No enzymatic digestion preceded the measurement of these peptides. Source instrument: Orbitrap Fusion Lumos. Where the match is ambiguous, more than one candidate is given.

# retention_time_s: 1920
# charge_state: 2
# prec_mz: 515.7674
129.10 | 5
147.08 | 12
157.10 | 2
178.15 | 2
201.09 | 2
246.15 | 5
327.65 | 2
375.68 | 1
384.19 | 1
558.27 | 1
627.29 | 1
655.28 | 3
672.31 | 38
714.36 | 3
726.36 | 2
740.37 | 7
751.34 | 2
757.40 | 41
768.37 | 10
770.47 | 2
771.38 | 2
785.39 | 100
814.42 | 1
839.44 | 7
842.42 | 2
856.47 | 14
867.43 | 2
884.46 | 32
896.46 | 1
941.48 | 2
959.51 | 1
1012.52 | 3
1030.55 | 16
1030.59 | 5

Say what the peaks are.
147.08 y2, 246.15 y3, 201.09 b2, 558.27 b5, 672.31 b6, 785.39 b7, 884.46 b8, 941.48 b9, 655.28 b6-NH3, 327.65 b6-H2O++, 768.37 b7-NH3, 384.19 b7-H2O++, 867.43 b8-NH3, 757.40 a7, 856.47 a8, 129.10 int(VG-CO), 157.10 int(VG)

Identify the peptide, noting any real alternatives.
AERNSNLVGA
Estimated confidence: 0.99

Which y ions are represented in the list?
y2 and y3.